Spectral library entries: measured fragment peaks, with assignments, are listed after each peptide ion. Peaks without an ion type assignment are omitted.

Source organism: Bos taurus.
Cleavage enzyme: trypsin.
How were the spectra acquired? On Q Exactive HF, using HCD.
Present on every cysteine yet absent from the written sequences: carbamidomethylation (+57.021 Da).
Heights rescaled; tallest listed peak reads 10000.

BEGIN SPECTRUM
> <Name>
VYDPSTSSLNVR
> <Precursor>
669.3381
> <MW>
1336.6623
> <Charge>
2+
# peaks
157.097 | 579 (int PS-CO)
167.082 | 406 (int PS-H2O)
175.119 | 1663 (y1)
185.092 | 1605 (int PS)
213.087 | 803 (int DP)
235.144 | 6284 (a2)
251.104 | 303 (int YD-CO)
263.139 | 1849 (b2)
274.189 | 216 (y2)
279.097 | 909 (int YD)
378.166 | 2625 (b3)
388.231 | 364 (y3)
480.761 | 1459 (y9++)
501.320 | 560 (y4)
588.347 | 1212 (y5)
675.379 | 2284 (y6)
776.429 | 2327 (y7)
863.460 | 2676 (y8)
942.493 | 370 (y9-H2O)
960.511 | 10000 (y9)
1057.519 | 269 (y10-H2O)
1075.536 | 3347 (y10)
END SPECTRUM
Chance of being right: 99%

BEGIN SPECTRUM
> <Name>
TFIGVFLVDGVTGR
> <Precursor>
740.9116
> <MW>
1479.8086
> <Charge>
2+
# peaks
143.118 | 1058 (int IG-CO)
158.094 | 654 (y1-NH3)
171.113 | 2559 (int IG)
175.119 | 2244 (y1)
201.123 | 815 (int VT)
221.128 | 10000 (a2)
233.165 | 1659 (int FI-CO)
249.123 | 9517 (b2)
261.160 | 1151 (int FI)
270.182 | 824 (int IGV)
401.219 | 1075 (b4-H2O)
417.251 | 1173 (int FIGV)
419.230 | 2140 (b4)
489.279 | 6523 (y5)
500.286 | 684 (b5-H2O)
518.295 | 761 (b5)
604.309 | 2747 (y6)
647.357 | 875 (b6-H2O)
703.374 | 4800 (y7)
816.458 | 4038 (y8)
963.525 | 8667 (y9)
1062.592 | 1798 (y10)
1119.617 | 6084 (y11)
1232.699 | 1877 (y12)
END SPECTRUM
Chance of being right: 99%